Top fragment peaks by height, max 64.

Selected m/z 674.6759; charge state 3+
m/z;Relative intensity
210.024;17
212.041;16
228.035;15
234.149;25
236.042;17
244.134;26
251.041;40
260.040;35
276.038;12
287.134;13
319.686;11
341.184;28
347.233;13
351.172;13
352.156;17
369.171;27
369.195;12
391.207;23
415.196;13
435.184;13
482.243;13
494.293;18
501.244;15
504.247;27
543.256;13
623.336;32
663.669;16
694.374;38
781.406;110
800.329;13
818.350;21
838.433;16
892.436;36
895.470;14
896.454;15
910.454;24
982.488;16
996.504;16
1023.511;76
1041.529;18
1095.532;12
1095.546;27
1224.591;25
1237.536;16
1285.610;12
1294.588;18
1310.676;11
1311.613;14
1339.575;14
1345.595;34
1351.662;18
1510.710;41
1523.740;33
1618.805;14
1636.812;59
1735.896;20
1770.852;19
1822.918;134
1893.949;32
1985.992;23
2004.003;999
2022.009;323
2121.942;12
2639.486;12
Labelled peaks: 234.149 [y2], 347.233 [y3], 494.293 [y4], 623.336 [y5], 694.374 [y6], 781.406 [y7], 391.207 [y7(2+)], 910.454 [y8], 1523.740 [y14], 1636.812 [y15], 1735.896 [y16], 1822.918 [y17], 1893.949 [y18], 287.134 [b3], 1041.529 [b10], 892.436 [y8-18], 482.243 [y9-18(2+)], 1618.805 [y15-18], 369.171 [b4-17], 319.686 [b6-17(2+)], 838.433 [b8-17], 895.470 [b9-17], 1023.511 [b10-18], 1095.546 [b11-17], 1224.591 [b12-17], 1311.613 [b13-17], 1510.710 [b15-18], 1770.852 [b17-18], 2022.009 [prec], 435.184 [SAEF internal]
Putative peptide: QASVIRAEGEAESAEFISK (secure, 99%)
Chemical formula: C86H140N24O32; Theoretical neutral mass: 2021.0065 Da; Share of listed intensity explained: 44%; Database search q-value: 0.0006; Protein: Prohibitin-1 (PHB1, P40961); Taxon: Saccharomyces cerevisiae; Neutral mass: 2021.006 Da; Residues the ladder does not order: R6-E10, S18-K19

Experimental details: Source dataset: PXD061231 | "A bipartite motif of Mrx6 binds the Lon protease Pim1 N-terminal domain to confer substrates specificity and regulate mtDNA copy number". The analysed material came from Saccharomyces cerevisiae. Sample details: material: mitochondria. Digested with trypsin. The measurements were made on impact II. Where isotope peaks gave a fragment's charge, it was converted to its singly charged m/z.